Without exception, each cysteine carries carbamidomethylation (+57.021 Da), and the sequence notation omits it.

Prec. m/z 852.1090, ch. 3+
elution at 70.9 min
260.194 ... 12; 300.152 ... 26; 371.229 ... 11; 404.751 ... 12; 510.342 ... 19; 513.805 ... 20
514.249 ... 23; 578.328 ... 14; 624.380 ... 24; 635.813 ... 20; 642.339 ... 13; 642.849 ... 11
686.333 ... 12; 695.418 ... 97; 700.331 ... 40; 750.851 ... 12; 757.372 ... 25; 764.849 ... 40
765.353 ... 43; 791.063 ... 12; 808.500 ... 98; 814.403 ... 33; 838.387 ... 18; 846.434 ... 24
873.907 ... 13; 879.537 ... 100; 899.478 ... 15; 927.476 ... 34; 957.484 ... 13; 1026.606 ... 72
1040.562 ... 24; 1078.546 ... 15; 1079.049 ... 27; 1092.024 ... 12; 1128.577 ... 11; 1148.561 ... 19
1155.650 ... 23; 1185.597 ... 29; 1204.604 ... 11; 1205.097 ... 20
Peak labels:
260.194,y2
300.152,b3
404.751,y7 2+
510.342,y4
513.805,y9 2+
514.249,b5
578.328,y10 2+
624.380,y5
635.813,b12 2+
642.339,b6
642.849,y11 2+
695.418,y6
700.331,b13 2+
757.372,b7
764.849,b14 2+
765.353,b14 2+ 13C
808.500,y7
814.403,b8
838.387,b15 2+
846.434,parent-NH3 3+
873.907,b16 2+
879.537,y8
899.478,y16 2+
927.476,b9
1026.606,y9
1040.562,b10
1078.546,y19 2+
1079.049,y19 2+ 13C
1155.650,y10
1185.597,y21 2+
1204.604,b22 2+
1205.097,b22 2+ 13C
Candidate peptides:
1) LADVDKDGLLDDEEFALANHLIK: 0.99
Chemical formula: C113H180N28O39 | Backbone bonds with an ion: 19 of 22 | Source protein: EH domain-containing protein 1 (EHD1, Q9H4M9) | Location: 487-509 | Measured neutral mass: 2553.305 Da | Residues whose order the peaks leave open: L1-A2, H20-L21

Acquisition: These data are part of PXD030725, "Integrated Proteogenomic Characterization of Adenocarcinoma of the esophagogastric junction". The sample under study is from Homo sapiens. Peptides were generated by digestion with trypsin. The spectra were recorded on autoflex.